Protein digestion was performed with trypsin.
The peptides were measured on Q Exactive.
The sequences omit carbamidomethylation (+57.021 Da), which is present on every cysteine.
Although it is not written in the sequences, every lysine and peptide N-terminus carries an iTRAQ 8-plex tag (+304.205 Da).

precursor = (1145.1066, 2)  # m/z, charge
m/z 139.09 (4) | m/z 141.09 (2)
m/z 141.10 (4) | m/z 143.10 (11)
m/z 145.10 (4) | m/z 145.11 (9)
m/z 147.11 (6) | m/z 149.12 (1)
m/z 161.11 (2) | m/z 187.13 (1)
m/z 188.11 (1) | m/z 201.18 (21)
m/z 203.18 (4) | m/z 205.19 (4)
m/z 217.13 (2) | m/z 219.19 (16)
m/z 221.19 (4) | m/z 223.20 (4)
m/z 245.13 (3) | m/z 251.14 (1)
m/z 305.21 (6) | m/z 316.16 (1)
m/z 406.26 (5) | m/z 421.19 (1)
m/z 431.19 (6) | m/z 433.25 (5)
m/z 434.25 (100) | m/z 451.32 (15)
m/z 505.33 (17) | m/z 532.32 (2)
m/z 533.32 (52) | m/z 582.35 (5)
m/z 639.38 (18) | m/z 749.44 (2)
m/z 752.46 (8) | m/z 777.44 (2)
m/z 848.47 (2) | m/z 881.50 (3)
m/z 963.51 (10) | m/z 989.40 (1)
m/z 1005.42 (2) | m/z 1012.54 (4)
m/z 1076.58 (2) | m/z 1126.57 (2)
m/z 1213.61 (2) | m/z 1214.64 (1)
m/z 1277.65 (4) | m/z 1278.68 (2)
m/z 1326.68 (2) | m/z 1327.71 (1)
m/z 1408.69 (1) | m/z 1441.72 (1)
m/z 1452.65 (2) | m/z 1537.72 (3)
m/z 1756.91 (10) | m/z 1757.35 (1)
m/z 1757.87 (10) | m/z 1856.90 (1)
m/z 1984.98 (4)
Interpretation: EVPFADLSNMEIGMK
How sure: 99%
Molecular formula: C87[13C]14H165N23[15N]2O30S2
Monoisotopic mass: 2288.2006 Da
Matched intensity: 66%
Observed mass: 2288.199 Da
Order not fixed by the main ion series: P3-F4
Assignments:
217.13 int(PF-CO)
245.13 int(PF)
305.21 intact tag
316.16 int(PFA)
406.26 a1
431.19 int(PFAD)
434.25 b1
451.32 y1
505.33 a2
533.32 b2
582.35 y2
639.38 y3
752.46 y4
777.44 b4
848.47 b5
881.50 y5
963.51 b6
1012.54 y6
1076.58 b7
1126.57 y7
1213.61 y8
1277.65 b9
1326.68 y9
1408.69 b10
1441.72 y10
1537.72 b11